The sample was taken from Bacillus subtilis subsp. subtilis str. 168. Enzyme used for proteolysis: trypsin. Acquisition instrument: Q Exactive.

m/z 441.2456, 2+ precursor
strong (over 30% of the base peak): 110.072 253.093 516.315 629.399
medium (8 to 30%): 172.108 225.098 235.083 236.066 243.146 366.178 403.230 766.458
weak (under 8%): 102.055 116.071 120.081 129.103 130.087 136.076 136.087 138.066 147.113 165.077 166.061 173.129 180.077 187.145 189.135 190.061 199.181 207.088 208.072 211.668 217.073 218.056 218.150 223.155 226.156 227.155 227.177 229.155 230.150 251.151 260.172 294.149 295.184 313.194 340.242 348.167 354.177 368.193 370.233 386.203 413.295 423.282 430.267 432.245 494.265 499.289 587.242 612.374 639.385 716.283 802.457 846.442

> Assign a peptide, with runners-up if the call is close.
1) DHLIEVR - 99%

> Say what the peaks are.
403.230 [y3], 516.315 [y4], 629.399 [y5], 766.458 [y6], 253.093 [b2], 366.178 [b3], 386.203 [y3-NH3], 499.289 [y4-NH3], 612.374 [y5-NH3], 235.083 [b2-H2O], 348.167 [b3-H2O], 225.098 [a2], 432.245 [precursor-H2O^2+], 199.181 [internal LI-CO], 223.155 [internal HL-CO], 227.177 [internal LI], 251.151 [internal HL], 102.055 [E immonium], 110.072 [H immonium]

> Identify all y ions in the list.
y3, y4, y5 and y6.

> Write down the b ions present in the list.
b2 and b3.

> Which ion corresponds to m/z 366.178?
m/z 366.178 is b3: the first 3 residues (DHL), charge 1+.